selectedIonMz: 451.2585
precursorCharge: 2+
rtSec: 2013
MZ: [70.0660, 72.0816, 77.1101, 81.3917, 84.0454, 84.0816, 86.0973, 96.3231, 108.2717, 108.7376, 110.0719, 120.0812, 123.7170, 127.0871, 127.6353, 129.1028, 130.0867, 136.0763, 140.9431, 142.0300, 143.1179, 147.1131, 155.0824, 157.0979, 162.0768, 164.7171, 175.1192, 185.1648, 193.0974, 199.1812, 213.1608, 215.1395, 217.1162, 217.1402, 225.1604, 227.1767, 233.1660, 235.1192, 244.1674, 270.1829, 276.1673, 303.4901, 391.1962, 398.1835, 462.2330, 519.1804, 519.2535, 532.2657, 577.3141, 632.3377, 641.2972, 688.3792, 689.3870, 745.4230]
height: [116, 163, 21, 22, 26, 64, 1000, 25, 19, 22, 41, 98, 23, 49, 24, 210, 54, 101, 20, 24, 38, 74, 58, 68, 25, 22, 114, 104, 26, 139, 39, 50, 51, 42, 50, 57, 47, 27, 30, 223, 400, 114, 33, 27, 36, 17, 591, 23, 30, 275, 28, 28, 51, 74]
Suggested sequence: GVILGADTR
P(correct): 99%
Could also be: -
PTMs: none
Chemical formula: C38H68N12O13
Bond coverage: 7 of 8
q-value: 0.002
Termini: one end was not made by the enzyme
Order not fixed by the main ion series: G1-V2
Peak labels:
y1: 175.12
y2: 276.17
y3: 391.20
y4: 462.23
y5: 519.25
y6: 632.34
y7: 745.42
b2: 157.10
b3: 270.18
a2: 129.10
int VI-CO: 185.16
int IL-CO: 199.18
int VI: 213.16
int IL: 227.18
imm V: 72.08
imm L/I: 86.10

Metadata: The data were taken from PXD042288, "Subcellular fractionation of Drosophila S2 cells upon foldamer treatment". Sampled organism(s): Drosophila melanogaster. Sample conditions: material: cultured cells; medium: Schneider's Drosophila medium; time: 48 h. Cleavage enzyme: trypsin. The instrument was Q Exactive HF, and the fragmentation method was HCD.